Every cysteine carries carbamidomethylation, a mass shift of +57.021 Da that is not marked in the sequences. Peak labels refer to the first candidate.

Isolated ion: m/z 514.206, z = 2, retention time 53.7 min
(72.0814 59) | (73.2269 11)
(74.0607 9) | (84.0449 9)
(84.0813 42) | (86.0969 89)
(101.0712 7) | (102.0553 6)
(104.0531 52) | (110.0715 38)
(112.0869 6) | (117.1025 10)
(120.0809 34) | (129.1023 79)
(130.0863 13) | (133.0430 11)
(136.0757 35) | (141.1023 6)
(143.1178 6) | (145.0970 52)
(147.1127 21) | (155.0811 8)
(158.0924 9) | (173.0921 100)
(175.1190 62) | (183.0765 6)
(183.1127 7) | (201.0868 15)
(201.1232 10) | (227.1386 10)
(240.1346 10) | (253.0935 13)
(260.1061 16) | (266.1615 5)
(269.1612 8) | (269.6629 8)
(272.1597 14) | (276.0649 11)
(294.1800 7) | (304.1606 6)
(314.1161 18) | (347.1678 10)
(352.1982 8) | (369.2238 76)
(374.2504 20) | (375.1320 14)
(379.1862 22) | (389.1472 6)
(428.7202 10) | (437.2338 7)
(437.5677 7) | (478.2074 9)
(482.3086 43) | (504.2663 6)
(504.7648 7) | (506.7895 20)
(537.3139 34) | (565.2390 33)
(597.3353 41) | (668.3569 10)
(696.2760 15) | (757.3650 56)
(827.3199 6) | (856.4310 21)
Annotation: immonium E-H2O (84.0449); a1+ (102.0553); immonium M (104.0531); immonium R-NH3 (112.0869); y1-NH3+ (158.0924); a2+ (173.0921); y1+ (175.1190); b2-H2O+ (183.0765); b2+ (201.0868); b3-H2O+ (314.1161); y3+ (347.1678); y4+ (478.2074); y5+ (565.2390); y6+ (696.2760); y7+ (827.3199)
Best match: EAMMSMGDR, 0.99
Elemental formula: C38H66N12O15S3
Intensity explained: 25%
Backbone bonds with an ion: 6 of 8
From protein: EF-hand domain-containing protein (NEMVEDRAFT_v1g240868, A7RUY1)
Precursor neutral mass: 1026.397 Da
Stretches of unproven order: E1-A2, G7-D8
Apparently also in the isolation window: TAVCDIPPR, charge 2, m/z 514.76; its peaks: b3+ (272.1597); y3+ (369.2238); y4+ (482.3086); y5+ (597.3353); y6+ (757.3650); y7+ (856.4310)

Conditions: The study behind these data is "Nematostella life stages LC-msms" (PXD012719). Species of origin: Nematostella vectensis. Enzymatic digestion was performed using trypsin. The instrument in this experiment was Q Exactive; ions were fragmented by HCD.